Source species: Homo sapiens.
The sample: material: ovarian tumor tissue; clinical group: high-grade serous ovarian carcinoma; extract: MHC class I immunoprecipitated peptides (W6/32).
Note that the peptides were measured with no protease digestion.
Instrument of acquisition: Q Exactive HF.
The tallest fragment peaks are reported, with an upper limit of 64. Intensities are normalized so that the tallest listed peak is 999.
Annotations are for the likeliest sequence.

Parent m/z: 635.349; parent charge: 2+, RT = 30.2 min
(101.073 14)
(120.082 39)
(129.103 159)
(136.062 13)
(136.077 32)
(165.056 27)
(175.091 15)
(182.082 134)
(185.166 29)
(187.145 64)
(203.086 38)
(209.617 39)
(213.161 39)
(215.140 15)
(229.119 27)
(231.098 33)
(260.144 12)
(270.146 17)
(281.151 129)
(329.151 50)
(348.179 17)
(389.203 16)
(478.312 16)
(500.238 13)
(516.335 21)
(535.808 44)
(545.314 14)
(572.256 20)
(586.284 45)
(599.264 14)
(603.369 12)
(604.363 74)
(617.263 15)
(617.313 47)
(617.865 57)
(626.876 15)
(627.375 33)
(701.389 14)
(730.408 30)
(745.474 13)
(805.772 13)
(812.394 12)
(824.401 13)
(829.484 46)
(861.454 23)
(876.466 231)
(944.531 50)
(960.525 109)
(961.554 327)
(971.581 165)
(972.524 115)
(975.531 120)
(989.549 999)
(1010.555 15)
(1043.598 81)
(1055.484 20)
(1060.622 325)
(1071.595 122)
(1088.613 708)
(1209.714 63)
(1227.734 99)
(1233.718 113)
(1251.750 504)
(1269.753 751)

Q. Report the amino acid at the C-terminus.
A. Tyrosine, symbol Y.

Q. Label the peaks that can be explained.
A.
ion	m/z
y1 +Y	182.082
y2 +V	281.151
y9	1010.555
b2 +KM	260.144
b4 +KK	516.335
b5 +S	603.369
b8 +SGE	876.466
b9 +I	989.549
b10 +V	1088.613
b9-NH3	972.524
b10-NH3	1071.595
b10-H2O 2+	535.808
a9	961.554
a10	1060.622
immonium Y	136.077

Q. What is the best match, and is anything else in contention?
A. KMKKSSGEIVY
ID confidence: very high, 99%

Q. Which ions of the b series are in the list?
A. b2, b4, b5, b8, b9 and b10.

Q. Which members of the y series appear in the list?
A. y1, y2 and y9.

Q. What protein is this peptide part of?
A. Large ribosomal subunit protein eL20 (RPL18A, Q02543), residues 53 to 63.

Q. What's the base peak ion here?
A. The m/z 989.549 peak is b9, meaning the first 9 residues (KMKKSSGEI), charge 1+.